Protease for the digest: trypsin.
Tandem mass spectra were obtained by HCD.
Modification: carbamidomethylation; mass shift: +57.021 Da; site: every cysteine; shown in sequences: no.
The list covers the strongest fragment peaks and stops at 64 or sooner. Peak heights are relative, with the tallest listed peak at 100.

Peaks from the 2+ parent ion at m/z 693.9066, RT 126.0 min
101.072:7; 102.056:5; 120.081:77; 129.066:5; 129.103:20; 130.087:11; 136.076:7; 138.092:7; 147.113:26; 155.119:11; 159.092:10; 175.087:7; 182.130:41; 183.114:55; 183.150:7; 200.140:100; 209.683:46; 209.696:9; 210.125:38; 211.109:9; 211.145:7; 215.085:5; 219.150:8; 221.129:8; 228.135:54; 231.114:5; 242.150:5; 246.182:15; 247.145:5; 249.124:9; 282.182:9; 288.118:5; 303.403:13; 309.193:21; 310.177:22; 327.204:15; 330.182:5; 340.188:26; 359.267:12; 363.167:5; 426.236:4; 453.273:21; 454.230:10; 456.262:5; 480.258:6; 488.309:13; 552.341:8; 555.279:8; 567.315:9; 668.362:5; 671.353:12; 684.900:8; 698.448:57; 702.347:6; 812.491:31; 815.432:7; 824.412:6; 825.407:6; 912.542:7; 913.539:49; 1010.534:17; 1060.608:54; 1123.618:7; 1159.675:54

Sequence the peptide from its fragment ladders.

The precursor is at m/z 693.9066, its charge is 2+, and its neutral mass is 1385.799 Da.

y-ion ladder, read starting at the C-terminus, from H2O plus a proton (19.018):
y1 147.113: +128.095 = K
y2 246.182: +99.069 = V
y3 359.267: +113.085 = L/I
y4 488.309: +129.042 = E
y6 698.448: +210.139 = maybe L/I + P; order not shown
y7 812.491: +114.043 = N
y8 913.539: +101.048 = T
y9 1060.608: +147.069 = F
y10 1159.675: +99.067 = V
MH+ minus the last y ion: 227.13 = maybe A + R, or L/I + N, or Q + V; order not shown

b series, read from the N-terminus, starting from a proton (1.007):
b2 228.135: +227.128 = maybe A + R, or L/I + N, or Q + V; order not shown
b3 327.204: +99.069 = V

So far the sequence reads <gap 227.128>VFTN<gap 210.139>ELVK, with masses in place of the unread parts. L is written for L/I.

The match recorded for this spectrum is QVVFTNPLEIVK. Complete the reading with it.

227.128 Da is QV, whose residues add up to 227.127.
210.139 Da is PL, whose residues add up to 210.137.
The peptide's calculated mass is 1385.792 Da.

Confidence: 0.99
Peak assignments:
101.072,a1
102.056,immonium E
120.081,immonium F
129.103,y1-H2O
130.087,y1-NH3
147.113,y1
183.150,PL-CO internal
200.140,a2
210.125,b2-H2O
211.109,b2-NH3
211.145,PL internal
219.150,VF-CO internal
221.129,FT-CO internal
228.135,b2
231.114,FT-H2O internal
246.182,y2
247.145,VF internal
249.124,FT internal
309.193,b3-H2O
310.177,b3-NH3
327.204,b3
340.188,PLE internal
359.267,y3
363.167,FTN internal
426.236,TNPL internal
453.273,PLEI internal
454.230,NPLE internal
456.262,b4-H2O
488.309,y4
552.341,PLEIV internal
671.353,b6-H2O
684.900,precursor-H2O 2+
698.448,y6
812.491,y7
913.539,y8
1010.534,b9-H2O
1060.608,y9
1123.618,b10-H2O
1159.675,y10